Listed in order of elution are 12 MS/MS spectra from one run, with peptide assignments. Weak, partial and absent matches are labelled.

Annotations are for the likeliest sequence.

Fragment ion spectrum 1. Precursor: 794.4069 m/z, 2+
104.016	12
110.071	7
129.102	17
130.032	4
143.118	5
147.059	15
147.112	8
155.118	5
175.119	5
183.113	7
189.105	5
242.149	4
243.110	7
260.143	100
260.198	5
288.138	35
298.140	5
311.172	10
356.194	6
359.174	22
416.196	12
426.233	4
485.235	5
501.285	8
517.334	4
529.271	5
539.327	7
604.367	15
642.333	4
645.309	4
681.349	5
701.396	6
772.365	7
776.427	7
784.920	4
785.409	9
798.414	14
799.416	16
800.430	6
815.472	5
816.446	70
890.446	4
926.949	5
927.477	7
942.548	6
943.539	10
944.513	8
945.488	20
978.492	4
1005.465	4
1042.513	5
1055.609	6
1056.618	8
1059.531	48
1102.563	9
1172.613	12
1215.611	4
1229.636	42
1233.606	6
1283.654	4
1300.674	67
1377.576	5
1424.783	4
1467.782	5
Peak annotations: 147.11 y1 +K; 260.20 y2 +I; 517.33 y5 +GSI; 604.37 y6 +S; 816.45 y8 +PD; 945.49 y9 +E; 1059.53 y10 +N; 1172.61 y11 +L; 1229.64 y12 +G; 1300.67 y13 +A; 288.14 b2 +C[Propionamide]I; 359.17 b3 +A; 416.20 b4 +G; 772.37 b7 +LNE; 129.10 y1-18; 799.42 y8-17; 927.48 y9-18; 1042.51 y10-17; 1283.65 y13-17; 642.33 y13-17^2; 147.06 a1; 260.14 a2; 242.15 int(IAG); 356.19 int(AGLN)
Possible identities:
1) C[Propionamide]IAGLNEPDSGSIIK	0.70
2) another sequence or form	0.30
Precursor neutral mass: 1586.799 Da

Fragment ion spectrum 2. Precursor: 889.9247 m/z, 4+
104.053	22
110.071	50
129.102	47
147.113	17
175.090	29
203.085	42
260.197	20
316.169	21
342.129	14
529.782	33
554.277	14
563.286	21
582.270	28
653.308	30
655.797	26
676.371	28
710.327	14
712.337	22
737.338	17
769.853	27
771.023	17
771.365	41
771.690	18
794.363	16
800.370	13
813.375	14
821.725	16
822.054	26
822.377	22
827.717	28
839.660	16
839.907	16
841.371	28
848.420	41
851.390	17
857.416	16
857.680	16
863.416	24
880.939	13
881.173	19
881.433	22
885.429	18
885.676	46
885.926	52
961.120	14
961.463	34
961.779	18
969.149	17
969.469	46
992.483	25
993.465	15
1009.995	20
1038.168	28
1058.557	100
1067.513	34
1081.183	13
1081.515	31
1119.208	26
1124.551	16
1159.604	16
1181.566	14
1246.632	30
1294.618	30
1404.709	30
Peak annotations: 147.11 y1 +K; 260.20 y2 +I; 563.29 y4 +C[Propionamide]E; 676.37 y5 +I; 848.42 y7 +GD; 1058.56 y9 +PL; 529.78 y9^2; 1159.60 y10 +T; 1246.63 y11 +S; 1404.71 y13 +GT; 1010.00 y18^2; 1067.51 y19^2 +D; 1181.57 y21^2 +DI; 1294.62 y23^2 +PE; 863.42 y23^3; 992.48 y27^3; 1038.17 y28^3 +H; 1081.18 y29^3 +E; 203.09 b2 +MA; 316.17 b3 +L; 582.27 b5 +EH; 653.31 b6 +A; 710.33 b7 +G; 841.37 b8 +M; 969.47 b9 +K; 655.80 b12^2 +PED; 712.34 b13^2 +I; 769.85 b14^2 +D; 851.39 b15^2 +Y; 737.34 b20^3; 771.02 b21^3 +T; 961.12 b27^3; 129.10 y1-18; 175.09 a2; 554.28 a5; 813.38 a8; 885.43 p-18^4; 885.68 p-17^4; 342.13 int(PED); 104.05 M immonium; 110.07 H immonium; 885.93 p-17^4 M+1; 1081.52 y29^3 M+1
Possible identities:
1) MALEHAGMKPEDIDYVNTHGTSTPLGDIC[Propionamide]EIK	0.75
2) another sequence or form	0.25
Precursor neutral mass: 3555.670 Da

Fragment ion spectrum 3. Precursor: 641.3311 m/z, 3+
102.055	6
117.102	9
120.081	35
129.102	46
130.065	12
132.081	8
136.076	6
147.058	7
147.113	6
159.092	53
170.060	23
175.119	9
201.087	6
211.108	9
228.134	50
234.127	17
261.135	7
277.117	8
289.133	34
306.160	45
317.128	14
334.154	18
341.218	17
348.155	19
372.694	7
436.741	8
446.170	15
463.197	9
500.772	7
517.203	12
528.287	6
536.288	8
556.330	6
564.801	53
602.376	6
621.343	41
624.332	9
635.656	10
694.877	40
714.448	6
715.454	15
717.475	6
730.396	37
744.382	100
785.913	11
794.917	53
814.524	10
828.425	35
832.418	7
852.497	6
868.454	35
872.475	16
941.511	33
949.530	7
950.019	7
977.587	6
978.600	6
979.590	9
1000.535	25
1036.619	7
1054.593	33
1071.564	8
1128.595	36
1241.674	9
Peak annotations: 175.12 y1 +R; 744.38 y7; 372.69 y7^2; 872.48 y8 +K; 436.74 y8^2; 1000.54 y10 +GA; 500.77 y10^2; 1071.56 y11 +A; 536.29 y11^2; 1128.60 y12 +G; 564.80 y12^2; 1241.67 y13 +L; 621.34 y13^2; 694.88 y14^2 +F; 730.40 y15^2 +A; 794.92 y16^2 +E; 868.45 y17^2 +F; 334.15 b2 +WF; 463.20 b3 +E; 785.91 y16-18^2; 306.16 a2; 635.66 p-17^3; 201.09 int(EA); 228.13 int(GLG); 277.12 int(FE); 348.16 int(FEA); 102.06 E immonium; 120.08 F immonium; 159.09 W immonium
Possible identities:
1) WFEAFLGAGAKPC[Propionamide]GLGAR	0.70
2) another sequence or form	0.30
Precursor neutral mass: 1920.971 Da

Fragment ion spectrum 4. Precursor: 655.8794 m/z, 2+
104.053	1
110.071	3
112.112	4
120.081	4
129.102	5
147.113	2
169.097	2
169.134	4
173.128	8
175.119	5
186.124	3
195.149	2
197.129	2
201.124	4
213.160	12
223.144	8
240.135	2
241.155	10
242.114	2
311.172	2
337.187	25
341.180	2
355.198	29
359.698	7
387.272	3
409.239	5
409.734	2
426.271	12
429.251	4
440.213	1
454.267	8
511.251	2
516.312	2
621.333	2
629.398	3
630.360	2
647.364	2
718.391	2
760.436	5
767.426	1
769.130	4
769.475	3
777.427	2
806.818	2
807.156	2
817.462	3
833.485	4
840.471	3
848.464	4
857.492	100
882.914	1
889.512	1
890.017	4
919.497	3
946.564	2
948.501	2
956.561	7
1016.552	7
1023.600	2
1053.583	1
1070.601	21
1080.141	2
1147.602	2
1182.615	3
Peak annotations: 175.12 y1 +R; 387.27 y3 +VL; 516.31 y4 +E; 629.40 y5 +L; 760.44 y6 +M; 857.49 y7 +P; 429.25 y7^2; 956.56 y8 +V; 1070.60 y9 +N; 241.16 b2 +[Delta:H(2)C(2)]-LT; 355.20 b3 +N; 454.27 b4 +V; 840.47 y7-17; 1053.58 y9-17; 223.14 b2-18; 337.19 b3-18; 777.43 b7-18; 112.11 a1; 213.16 a2; 426.27 a4; 647.36 p-17^2; 169.13 int(VP-28); 197.13 int(VP); 311.17 int(NVP); 104.05 M immonium
Possible identities:
1) [Delta:H(2)C(2)]-LTNVPMLEVLR	0.85
2) another sequence or form	0.15
Organism: Akkermansia muciniphila
Precursor neutral mass: 1309.744 Da

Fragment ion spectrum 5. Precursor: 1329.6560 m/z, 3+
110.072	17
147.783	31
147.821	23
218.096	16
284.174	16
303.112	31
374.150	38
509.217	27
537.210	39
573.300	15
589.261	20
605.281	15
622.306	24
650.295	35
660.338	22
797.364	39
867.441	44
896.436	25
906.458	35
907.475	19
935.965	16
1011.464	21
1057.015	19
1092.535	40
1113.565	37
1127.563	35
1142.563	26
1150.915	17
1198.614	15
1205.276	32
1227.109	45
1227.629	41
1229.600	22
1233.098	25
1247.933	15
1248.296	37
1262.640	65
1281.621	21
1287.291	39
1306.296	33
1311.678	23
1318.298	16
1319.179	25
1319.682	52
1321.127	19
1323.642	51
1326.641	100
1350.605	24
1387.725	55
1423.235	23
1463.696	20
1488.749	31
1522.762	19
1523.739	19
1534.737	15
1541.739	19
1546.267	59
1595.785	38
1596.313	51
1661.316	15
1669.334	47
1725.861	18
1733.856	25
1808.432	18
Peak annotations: 284.17 y2 +HK; 573.30 y5 +STT; 660.34 y6 +S; 906.46 y8 +FV; 1092.54 y10 +AD; 1229.60 y11 +H; 1326.64 y12 +P; 1522.76 y14 +PV; 1733.86 y16 +PN; 867.44 y16^2; 935.97 y17^2 +H; 1057.02 y20^2 +GGQ; 1198.61 y23^2 +LVA; 1227.11 y24^2 +G; 1262.64 y25^2 +A; 1319.18 y26^2 +I; 1387.73 y27^2 +H; 1423.24 y28^2 +A; 1488.75 y29^2 +M; 1546.27 y30^2 +D; 1595.79 y31^2 +V; 1669.33 y32^2 +F; 1725.86 y33^2 +L; 303.11 b3 +AC[Propionamide]G; 374.15 b4 +A; 537.21 b5 +Y; 650.30 b6 +L; 797.36 b7 +F; 896.44 b8 +V; 1011.46 b9 +D; 1350.61 b12 +MAH; 1463.70 b13 +I; 1534.74 b14 +A; 1127.56 b22^2; 1233.10 b24^2 +PN; 1281.62 b25^2 +P; 218.10 a2; 509.22 a5; 622.31 a6; 1323.64 p-18^3; 110.07 H immonium; 1319.68 y26^2 M+1
Possible identities:
1) AC[Propionamide]GAYLFVDMAHIAGLVAGGQHPNPVPHADFVSSTTHK	0.70
2) another sequence or form	0.30
Precursor neutral mass: 3985.946 Da

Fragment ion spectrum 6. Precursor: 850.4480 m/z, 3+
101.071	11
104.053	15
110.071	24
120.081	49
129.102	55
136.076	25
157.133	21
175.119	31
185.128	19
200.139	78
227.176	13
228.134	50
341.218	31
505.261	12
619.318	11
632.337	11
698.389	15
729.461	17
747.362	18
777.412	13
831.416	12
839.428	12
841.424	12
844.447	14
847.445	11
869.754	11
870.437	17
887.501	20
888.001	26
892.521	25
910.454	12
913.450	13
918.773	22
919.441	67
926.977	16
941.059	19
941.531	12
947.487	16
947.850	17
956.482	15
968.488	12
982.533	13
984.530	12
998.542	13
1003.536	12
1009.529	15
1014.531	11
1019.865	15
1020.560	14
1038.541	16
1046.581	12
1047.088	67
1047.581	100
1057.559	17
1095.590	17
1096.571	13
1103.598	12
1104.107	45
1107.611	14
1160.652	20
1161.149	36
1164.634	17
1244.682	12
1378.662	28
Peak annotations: 175.12 y1 +R; 729.46 y6; 892.52 y7 +Y; 1107.61 y9 +SQ; 1164.63 y10 +G; 910.45 b8; 1009.53 b9 +V; 505.26 b9^2; 619.32 b11^2 +ID; 844.45 p-17^3; 101.07 Q immonium; 104.05 M immonium; 110.07 H immonium; 120.08 F immonium; 136.08 Y immonium
Possible identities:
1) MDDKHLVAVIDFGSQYTQLIVR with an M+1 precursor	0.90
Organism: Akkermansia muciniphila
Precursor neutral mass: 2548.322 Da (M+1 peak)

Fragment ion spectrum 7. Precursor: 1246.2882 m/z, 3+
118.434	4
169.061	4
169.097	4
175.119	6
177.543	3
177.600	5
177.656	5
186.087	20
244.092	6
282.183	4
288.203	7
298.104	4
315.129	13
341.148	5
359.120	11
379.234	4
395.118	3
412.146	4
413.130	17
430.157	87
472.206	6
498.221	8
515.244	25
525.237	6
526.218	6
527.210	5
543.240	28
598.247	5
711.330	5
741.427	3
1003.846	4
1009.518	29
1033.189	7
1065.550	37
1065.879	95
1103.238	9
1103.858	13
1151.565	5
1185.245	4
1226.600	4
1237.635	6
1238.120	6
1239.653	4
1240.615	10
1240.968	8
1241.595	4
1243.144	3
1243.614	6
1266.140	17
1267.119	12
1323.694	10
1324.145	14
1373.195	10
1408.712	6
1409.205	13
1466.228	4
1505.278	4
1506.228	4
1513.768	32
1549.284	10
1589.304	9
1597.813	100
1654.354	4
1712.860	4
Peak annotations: 175.12 y1 +R; 288.20 y2 +L; 741.43 y6; 1151.57 y20^2; 1266.14 y22^2 +TK; 1408.71 y25^2 +AVD; 1513.77 y27^2 +PL; 1549.28 y28^2 +A; 1597.81 y29^2 +P; 1654.35 y30^2 +I; 186.09 b2 +AN; 315.13 b3 +E; 430.16 b4 +D; 543.24 b5 +I; 711.33 b7 +PA; 1589.30 y29-17^2; 169.06 b2-17; 298.10 b3-17; 412.15 b4-18; 413.13 b4-17; 526.22 b5-17; 515.24 a5; 1240.62 p-17^3; 169.10 int(PA); 244.09 int(NE); 282.18 int(IPA); 359.12 int(NED); 379.23 int(IPAP); 472.21 int(NEDI); 1409.21 y25^2 M+1
Possible identities:
1) ANEDIPAPLAVDTKCILT[Dehydrated]DEGWCAM[Oxidation]ARIPLNELR	0.20
2) ANEDIPAPLAVDTKCILTDE[Dehydrated]GWCAM[Oxidation]ARIPLNELR	0.10
3) ANEDIPAPLAVDTKCILTD[Dehydrated]EGWCAM[Oxidation]ARIPLNELR	0.05
4) another sequence or form	0.65
Precursor neutral mass: 3735.843 Da

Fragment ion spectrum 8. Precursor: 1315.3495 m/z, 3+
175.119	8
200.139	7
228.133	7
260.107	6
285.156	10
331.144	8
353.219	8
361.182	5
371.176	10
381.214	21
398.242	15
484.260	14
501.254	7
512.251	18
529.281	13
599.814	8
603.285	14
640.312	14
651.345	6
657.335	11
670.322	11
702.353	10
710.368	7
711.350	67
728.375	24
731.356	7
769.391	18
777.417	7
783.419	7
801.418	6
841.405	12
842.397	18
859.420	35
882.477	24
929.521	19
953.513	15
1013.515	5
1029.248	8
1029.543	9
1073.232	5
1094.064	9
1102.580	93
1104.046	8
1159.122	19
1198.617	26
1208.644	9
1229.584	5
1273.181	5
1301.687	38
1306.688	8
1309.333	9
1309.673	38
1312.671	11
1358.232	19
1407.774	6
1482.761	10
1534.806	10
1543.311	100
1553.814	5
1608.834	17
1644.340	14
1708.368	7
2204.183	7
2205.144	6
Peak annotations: 175.12 y1 +R; 361.18 y3 +GE; 603.29 y6 +GAN; 702.35 y7 +V; 801.42 y8 +V; 929.52 y9 +K; 1198.62 y12 +PGD; 599.81 y12^2; 1312.67 y13 +N; 1482.76 y15 +GL; 1553.81 y16 +A; 777.42 y16^2; 953.51 y20^2; 2204.18 y23 +PNS; 1102.58 y23^2; 1159.12 y24^2 +I; 1208.64 y25^2 +V; 1273.18 y26^2 +E; 1301.69 y27^2 +G; 1358.23 y28^2 +I; 1407.77 y29^2 +V; 1543.31 y31^2 +PC[Propionamide]; 1608.83 y32^2 +M; 1644.34 y33^2 +A; 1708.37 y34^2 +Q; 228.13 b2 +QV; 285.16 b3 +G; 398.24 b4 +L; 529.28 b5 +M; 657.34 b6 +Q; 728.38 b7 +A; 859.42 b8 +M; 1229.58 b11 +PC[Propionamide]V; 783.42 y8-18; 1094.06 y23-17^2; 1534.81 y31-17^2; 381.21 b4-17; 512.25 b5-17; 640.31 b6-17; 710.37 b7-18; 711.35 b7-17; 841.41 b8-18; 842.40 b8-17; 200.14 a2; 1309.33 p-18^3; 1309.67 p-17^3; 260.11 int(MQ); 331.14 int(MQA); 353.22 int(PAAL); 371.18 int(PC[Propionamide]V); 484.26 int(PC[Propionamide]VI); 670.32 int(PC[Propionamide]VIGE)
Possible identities:
1) QVGLMQAMPC[Propionamide]VIGEVIPNSPAALAGLNPGDKVVGANGER	0.70
2) another sequence or form	0.30
Precursor neutral mass: 3943.027 Da

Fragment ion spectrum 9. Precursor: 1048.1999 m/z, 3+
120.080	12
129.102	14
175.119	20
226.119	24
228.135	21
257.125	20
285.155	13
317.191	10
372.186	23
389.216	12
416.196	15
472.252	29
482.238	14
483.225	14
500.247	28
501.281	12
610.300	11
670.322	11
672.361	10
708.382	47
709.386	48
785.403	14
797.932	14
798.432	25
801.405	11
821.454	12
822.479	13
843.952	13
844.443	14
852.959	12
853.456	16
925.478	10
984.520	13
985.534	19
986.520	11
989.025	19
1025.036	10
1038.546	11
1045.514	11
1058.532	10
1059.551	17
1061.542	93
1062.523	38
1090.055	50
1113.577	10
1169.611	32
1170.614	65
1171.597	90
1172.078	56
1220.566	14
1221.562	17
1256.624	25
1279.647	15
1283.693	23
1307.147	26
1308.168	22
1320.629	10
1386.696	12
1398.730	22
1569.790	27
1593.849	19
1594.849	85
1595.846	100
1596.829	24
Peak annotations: 175.12 y1 +R; 472.25 y4 +PAE; 672.36 y6 +SL; 801.41 y7 +E; 1058.53 y9 +EK; 1569.79 y13; 785.40 y13^2; 1061.54 y18^2; 1090.06 y19^2 +G; 1171.60 y20^2 +Y; 1256.62 y22^2 +GI; 1307.15 y23^2 +T; 416.20 b4; 670.32 b7-17; 285.16 int(LNG)
Possible identities:
1) MLNGLTGIYGPPMNLPDWIEKESLPAER with an M+1 precursor	0.45
2) MLNGLTGLYGPPMNLPDWIEKESLPAER with an M+1 precursor	0.45
Precursor neutral mass: 3141.578 Da (M+1 peak)

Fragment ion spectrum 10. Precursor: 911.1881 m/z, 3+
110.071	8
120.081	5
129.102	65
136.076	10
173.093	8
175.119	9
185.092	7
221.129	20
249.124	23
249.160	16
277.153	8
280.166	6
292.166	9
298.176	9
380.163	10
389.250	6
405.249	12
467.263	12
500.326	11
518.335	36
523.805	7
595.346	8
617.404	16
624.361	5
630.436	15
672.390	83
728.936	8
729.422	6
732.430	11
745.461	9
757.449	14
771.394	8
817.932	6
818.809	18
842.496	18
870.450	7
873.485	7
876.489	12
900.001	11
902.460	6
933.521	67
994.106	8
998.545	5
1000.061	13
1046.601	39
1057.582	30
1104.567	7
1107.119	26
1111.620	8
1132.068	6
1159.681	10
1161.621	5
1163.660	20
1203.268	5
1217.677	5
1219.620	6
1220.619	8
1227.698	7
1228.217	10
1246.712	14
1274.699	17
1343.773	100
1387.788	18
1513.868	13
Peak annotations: 175.12 y1 +R; 389.25 y3 +TL; 630.44 y5 +KL; 745.46 y6 +D; 876.49 y7 +M; 933.52 y8 +G; 467.26 y8^2; 1046.60 y9 +I; 523.81 y9^2; 1159.68 y10 +L; 1246.71 y11 +S; 1343.77 y12 +P; 672.39 y12^2; 728.94 y13^2 +L; 1513.87 y14 +G; 757.45 y14^2; 842.50 y16^2 +GL; 900.00 y17^2 +D; 1000.06 y19^2 +SL; 1057.58 y20^2 +D; 1107.12 y21^2 +V; 1163.66 y22^2 +L; 1227.70 y23^2 +K; 818.81 y23^3; 277.15 b2 +LY; 405.25 b3 +K; 518.34 b4 +L; 617.40 b5 +V; 732.43 b6 +D; 1217.68 b11; 1274.70 b12 +G; 1387.79 b13 +L; 500.33 b4-18; 249.16 a2; 185.09 int(PS); 280.17 int(LPS-18); 292.17 int(YK); 298.18 int(LPS); 136.08 Y immonium
Possible identities:
1) LYKLVDSLDGLGLPSLIGMDKLTLR with an M+1 precursor	0.99
Organism: Akkermansia muciniphila
Precursor neutral mass: 2730.542 Da (M+1 peak)

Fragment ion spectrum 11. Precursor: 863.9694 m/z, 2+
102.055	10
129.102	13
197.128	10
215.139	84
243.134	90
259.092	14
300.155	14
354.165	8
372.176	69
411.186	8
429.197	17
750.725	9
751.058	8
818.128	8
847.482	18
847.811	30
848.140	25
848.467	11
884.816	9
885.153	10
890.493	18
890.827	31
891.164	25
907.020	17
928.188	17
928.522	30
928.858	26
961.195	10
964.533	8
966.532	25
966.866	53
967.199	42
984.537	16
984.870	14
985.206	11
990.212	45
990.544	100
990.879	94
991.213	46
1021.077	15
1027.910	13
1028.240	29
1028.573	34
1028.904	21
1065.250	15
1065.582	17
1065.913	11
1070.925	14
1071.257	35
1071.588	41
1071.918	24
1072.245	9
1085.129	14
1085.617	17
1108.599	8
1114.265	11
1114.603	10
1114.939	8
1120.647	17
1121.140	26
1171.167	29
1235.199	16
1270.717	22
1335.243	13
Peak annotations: no assignments
Possible identities: unidentified
Precursor neutral mass: 1725.924 Da

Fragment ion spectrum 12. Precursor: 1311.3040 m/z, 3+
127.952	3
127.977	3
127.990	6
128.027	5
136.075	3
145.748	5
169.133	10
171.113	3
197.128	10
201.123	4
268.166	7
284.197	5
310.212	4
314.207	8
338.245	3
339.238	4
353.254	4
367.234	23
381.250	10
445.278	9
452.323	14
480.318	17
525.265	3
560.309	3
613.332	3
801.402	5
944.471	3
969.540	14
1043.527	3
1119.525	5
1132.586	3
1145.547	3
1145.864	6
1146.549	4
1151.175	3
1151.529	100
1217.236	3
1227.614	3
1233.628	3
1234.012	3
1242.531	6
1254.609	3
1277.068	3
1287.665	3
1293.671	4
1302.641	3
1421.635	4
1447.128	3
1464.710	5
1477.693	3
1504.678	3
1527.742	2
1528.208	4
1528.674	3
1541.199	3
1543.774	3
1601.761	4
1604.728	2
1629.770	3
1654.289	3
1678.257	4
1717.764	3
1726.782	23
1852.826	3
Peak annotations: 445.28 y4; 560.31 y5 +D; 969.54 y9; 1132.59 y10 +Y; 1233.63 y11 +T; 1464.71 y13 +GC[Propionamide]; 1601.76 y14 +H; 801.40 y14^2; 1629.77 y28^2; 1678.26 y29^2 +P; 1726.78 y30^2 +P; 171.11 b2 +IG; 284.20 b3 +L; 381.25 b4 +P; 480.32 b5 +V; 1717.76 y30-18^2; 353.25 a4; 452.32 a5; 268.17 int(GLP); 310.21 int(LPV); 367.23 int(GLPV); 525.27 int(PAQLD); 613.33 int(PPGFTI); 136.08 Y immonium
Possible identities:
1) IGLPVPPGFTITTEVCTYYYDHGC[Propionamide]TYPAQLDAQVK	0.40
2) another sequence or form	0.60
Precursor neutral mass: 3930.890 Da

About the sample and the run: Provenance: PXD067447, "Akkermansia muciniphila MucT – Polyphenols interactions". Source organism: Akkermansia muciniphila ATCC BAA-835. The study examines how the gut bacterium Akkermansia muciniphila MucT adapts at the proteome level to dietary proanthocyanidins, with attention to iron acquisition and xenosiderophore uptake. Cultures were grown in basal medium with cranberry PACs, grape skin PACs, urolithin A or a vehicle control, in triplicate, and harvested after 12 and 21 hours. Sample details: strain: MucT (ATCC BAA-835); material: cells; medium: basal medium; treatment: vehicle control; time: 12 h. Digestion: trypsin. Fragmentation was carried out by HCD, with Orbitrap Exploris 480 as the instrument.